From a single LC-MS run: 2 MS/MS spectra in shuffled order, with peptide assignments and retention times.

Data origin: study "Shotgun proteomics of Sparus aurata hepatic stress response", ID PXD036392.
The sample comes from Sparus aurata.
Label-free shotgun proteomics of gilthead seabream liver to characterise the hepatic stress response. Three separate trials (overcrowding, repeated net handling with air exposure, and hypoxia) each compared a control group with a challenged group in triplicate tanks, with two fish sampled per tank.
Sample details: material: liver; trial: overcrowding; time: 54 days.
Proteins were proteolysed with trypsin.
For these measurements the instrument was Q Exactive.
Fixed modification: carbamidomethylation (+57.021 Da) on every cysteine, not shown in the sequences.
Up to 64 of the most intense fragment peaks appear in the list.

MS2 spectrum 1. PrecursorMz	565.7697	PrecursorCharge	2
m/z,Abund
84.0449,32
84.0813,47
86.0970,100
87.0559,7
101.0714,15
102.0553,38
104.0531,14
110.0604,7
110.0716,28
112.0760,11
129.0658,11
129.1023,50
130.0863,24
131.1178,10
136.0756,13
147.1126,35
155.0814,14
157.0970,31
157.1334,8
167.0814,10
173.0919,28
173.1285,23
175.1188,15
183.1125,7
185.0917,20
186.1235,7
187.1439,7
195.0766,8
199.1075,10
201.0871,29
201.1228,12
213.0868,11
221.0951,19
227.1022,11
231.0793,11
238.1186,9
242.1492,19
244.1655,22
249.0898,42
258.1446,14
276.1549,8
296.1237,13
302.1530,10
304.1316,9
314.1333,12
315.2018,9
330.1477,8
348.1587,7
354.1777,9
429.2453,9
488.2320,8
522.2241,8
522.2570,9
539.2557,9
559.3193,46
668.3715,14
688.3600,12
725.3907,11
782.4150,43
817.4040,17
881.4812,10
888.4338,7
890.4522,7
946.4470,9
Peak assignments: y1 +R at 175.12; y5 at 559.32; y6 +E at 688.36; y7 +E at 817.40; y8 +E at 946.45; y9(2+) +P at 522.26; b2 +SP at 185.09; b3 +E at 314.13; b2-H2O at 167.08; b3-H2O at 296.12; a2 at 157.10; immonium E-H2O at 84.04; immonium E at 102.06
Peptide call: SPEEEPTSVR (confidence 99%)
RT: 21.3 min

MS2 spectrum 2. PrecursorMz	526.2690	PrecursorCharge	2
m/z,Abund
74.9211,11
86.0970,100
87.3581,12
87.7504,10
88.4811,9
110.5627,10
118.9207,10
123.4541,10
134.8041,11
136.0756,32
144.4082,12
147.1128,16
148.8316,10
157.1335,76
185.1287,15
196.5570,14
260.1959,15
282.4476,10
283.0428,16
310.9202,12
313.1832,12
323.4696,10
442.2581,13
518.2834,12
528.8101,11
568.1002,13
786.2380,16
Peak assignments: y1 +K at 147.11; y2 +I at 260.20; y4 +EE at 518.28; b2 +AI at 185.13; a2 at 157.13; immonium L/I at 86.10; immonium Y at 136.08
Peptide call: AIYGEEEIK (confidence 98%)
RT: 43.1 min